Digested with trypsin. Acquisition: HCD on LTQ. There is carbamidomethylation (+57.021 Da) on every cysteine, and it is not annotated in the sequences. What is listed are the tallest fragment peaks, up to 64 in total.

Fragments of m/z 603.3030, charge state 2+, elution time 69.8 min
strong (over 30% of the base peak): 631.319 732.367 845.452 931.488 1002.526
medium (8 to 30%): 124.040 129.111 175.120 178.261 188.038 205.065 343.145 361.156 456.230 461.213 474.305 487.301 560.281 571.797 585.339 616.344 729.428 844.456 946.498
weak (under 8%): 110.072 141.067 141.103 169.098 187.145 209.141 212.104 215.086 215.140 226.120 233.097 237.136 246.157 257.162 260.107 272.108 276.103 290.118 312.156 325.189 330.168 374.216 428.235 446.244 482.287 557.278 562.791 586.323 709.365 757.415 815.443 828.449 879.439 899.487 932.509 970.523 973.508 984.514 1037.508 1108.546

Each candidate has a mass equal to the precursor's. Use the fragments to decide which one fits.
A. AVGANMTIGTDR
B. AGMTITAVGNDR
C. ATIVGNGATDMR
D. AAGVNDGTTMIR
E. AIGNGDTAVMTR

Best fit: B

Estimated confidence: 99%
Ion assignments: y1 175.120, internal-TI-28 187.145, internal-MT-18 215.086, internal-TI 215.140, internal-MT 233.097, b3 260.107, internal-GMT-18 272.108, internal-GMT 290.118, b4-18 343.145, b4 361.156, b5-18 456.230, y4 461.213, b6-18 557.278, y5 560.281, y6 631.319, y7 732.367, y8 845.452, y9 946.498
Probably co-isolated: GM(ox)ASDIEIQAR, 2+, precursor 603.79. Ions: b2 205.065, y2 246.157, b3 276.103, y3 374.216, y4 487.301, y5 616.344, y6 729.428, y7 844.456, y8 931.488, y9 1002.526